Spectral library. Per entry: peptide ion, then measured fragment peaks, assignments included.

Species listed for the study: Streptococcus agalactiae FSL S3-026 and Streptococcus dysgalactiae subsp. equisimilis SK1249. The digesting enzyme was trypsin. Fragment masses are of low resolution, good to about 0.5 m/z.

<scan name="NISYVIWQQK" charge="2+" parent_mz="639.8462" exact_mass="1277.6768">
<peak_mz>1051.52 589.30 690.39 1052.52 702.42 524.24 630.94 577.24 876.53 403.25 753.49 590.33 630.06 754.40 801.48 622.48 877.52 228.04 1004.50 525.22 623.43 691.42 964.55 572.33 1132.55 703.39 859.43 200.03 802.48 1053.59 460.19 386.26 1034.55 672.49 1133.55 578.30 673.41 526.32 868.47 621.38</peak_mz>
<h>100.0 83.1 63.7 58.5 53.0 51.8 51.0 46.0 45.9 45.2 43.0 34.8 30.8 30.0 26.9 26.5 25.2 24.5 22.1 21.4 21.4 21.1 19.9 19.7 18.1 18.0 16.9 16.4 16.3 16.3 16.0 15.4 15.2 15.2 15.1 15.0 14.8 13.9 11.7 11.5</h>
<label>"y8" "y4" "b6" "y8 iso1" "y5" "" "precursor-H2O++" "b5" "b7" "y3" "" "y4 iso1" "" "" "y6" "" "b7 iso1" "b2" "b8" "" "" "b6 iso1" "y7" "y4-NH3" "b9" "y5 iso1" "b7-NH3" "a2" "y6 iso1" "" "b4-H2O" "y3-NH3" "y8-NH3" "" "b9 iso1" "b5 iso1" "" "" "" ""</label>
</scan>
Match probability: 99%

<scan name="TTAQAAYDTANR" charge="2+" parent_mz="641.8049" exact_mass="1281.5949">
<peak_mz>739.36 810.43 632.69 624.07 631.44 629.78 576.31 540.95 881.41 544.31 625.00 630.55 882.48 473.25 740.36 811.40 707.37 592.48 623.03 626.02 611.54 610.64 461.26 526.22 633.44 545.26 628.55 619.55 554.01 822.46 589.24 577.34 627.65 593.41 617.49 505.41 402.22 883.47 608.69 1009.50</peak_mz>
<h>100.0 83.7 71.6 67.5 59.6 59.4 58.8 57.2 55.4 46.0 42.3 41.1 40.6 38.5 36.9 34.4 32.0 30.8 27.8 24.4 24.0 23.9 23.2 22.9 21.4 21.4 21.4 20.3 20.0 19.9 19.4 19.1 18.5 17.8 17.8 17.5 16.7 16.3 16.0 15.8</h>
<label>"y6" "y7" "precursor-H2O++" "" "" "" "y5" "y10++" "y8" "b6" "" "" "" "b5" "y6 iso1" "y7 iso1" "b7" "" "" "" "" "" "y4" "b6-H2O" "" "b6 iso1" "" "" "" "b8" "" "y5 iso1" "" "" "" "y9++" "b4" "" "" "y9"</label>
</scan>
Match probability: 99%

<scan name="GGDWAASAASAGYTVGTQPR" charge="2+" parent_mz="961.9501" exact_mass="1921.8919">
<peak_mz>558.29 978.48 945.43 1365.60 758.39 944.56 943.77 979.51 1136.50 1347.53 1366.59 1137.54 1348.57 787.30 928.39 1165.42 657.36 1207.56 946.46 559.29 540.27 501.24 921.47 927.43 1049.52 949.41 1651.71 1208.59 1652.66 950.37 874.37 759.41 1523.65 922.50 1050.48 929.36 400.20 716.27 1266.55 947.49</peak_mz>
<h>100.0 83.9 70.6 55.8 54.7 51.2 49.9 49.2 45.6 44.6 34.9 34.3 33.1 32.7 29.8 28.7 28.7 28.6 28.2 28.1 27.7 26.1 26.1 25.6 24.9 24.3 24.2 24.0 22.1 21.4 21.2 20.9 20.3 19.3 19.2 18.6 18.0 17.1 16.9 16.8</h>
<label>"y5" "y9" "b11" "y14 or b15" "y7" "" "" "y9 iso1" "y11" "b15-H2O" "" "y11 iso1" "b15-H2O iso1" "b9" "b11-NH3" "b13" "y6" "y12" "b11 iso1" "y5 iso1" "y5-H2O or b6-H2O" "y4" "y8" "b11-H2O" "y10" "" "b18" "y12 iso1" "b18 iso1" "" "b10" "y7 iso1" "b17" "y8 iso1" "y10 iso1" "b11-NH3 iso1" "y3" "b8" "b14" ""</label>
</scan>
Match probability: 99%

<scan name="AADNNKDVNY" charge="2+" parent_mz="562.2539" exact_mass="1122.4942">
<peak_mz>471.92 545.45 828.42 553.86 539.93 296.11 544.59 553.11 829.41 942.48 463.18 943.45 546.46 549.19 416.45 552.01 551.17 463.87 472.87 536.41 550.30 540.96 543.00 944.46 491.14 527.18 491.94 486.13 518.03 830.51 182.03 531.16 537.45 729.38 279.06 538.44 614.32 534.10 457.93 535.13</peak_mz>
<h>100.0 73.2 57.0 52.5 40.5 33.7 30.9 30.0 27.6 24.9 24.2 23.6 21.5 17.8 17.3 16.4 15.8 13.9 13.9 13.6 13.6 11.8 11.4 11.0 10.1 9.0 8.7 7.6 7.6 7.5 7.2 6.9 6.9 6.1 6.1 6.0 6.0 5.7 5.5 5.4</h>
<label>"b9++" "" "b8" "" "" "y2" "" "precursor-H2O++" "b8 iso1" "b9" "" "" "" "" "" "" "" "" "" "" "" "" "" "" "y8++" "y9++" "" "b5" "" "" "y1" "" "" "b7" "y2-NH3" "" "b6" "" "" ""</label>
</scan>
Match probability: 99%

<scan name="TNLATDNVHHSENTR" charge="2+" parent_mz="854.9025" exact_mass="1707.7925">
<peak_mz>846.16 743.39 880.46 606.35 838.10 837.29 1093.55 966.51 1103.56 833.11 881.44 747.64 744.37 1094.53 691.07 967.48 1104.53 829.50 607.34 825.20 1309.60 655.37 812.45 616.36 1208.53 656.06 824.30 390.24 519.30 979.50 847.08 949.46 839.13 1310.57 1319.62 547.49 882.41 828.62 810.12 834.10</peak_mz>
<h>100.0 61.2 60.4 54.0 48.7 48.2 40.0 37.4 31.8 26.4 26.3 26.2 24.7 23.0 21.1 18.1 17.4 15.8 15.4 13.7 12.2 11.6 11.4 10.6 10.3 10.1 9.6 9.6 9.3 8.9 8.8 8.7 8.7 8.5 8.0 8.0 7.8 7.7 7.7 7.0</h>
<label>"precursor-H2O++" "y6" "y7" "y5" "" "" "y9" "b9" "b10" "" "y7 iso1" "y13++" "y6 iso1" "y9 iso1" "y12++" "b9 iso1" "b10 iso1" "b8" "y5 iso1" "" "y11" "y11++" "b8-NH3" "b6" "y10" "" "" "y3" "y4" "y8" "" "b9-NH3" "" "y11 iso1" "b12" "y9++" "" "" "" ""</label>
</scan>
Match probability: 99%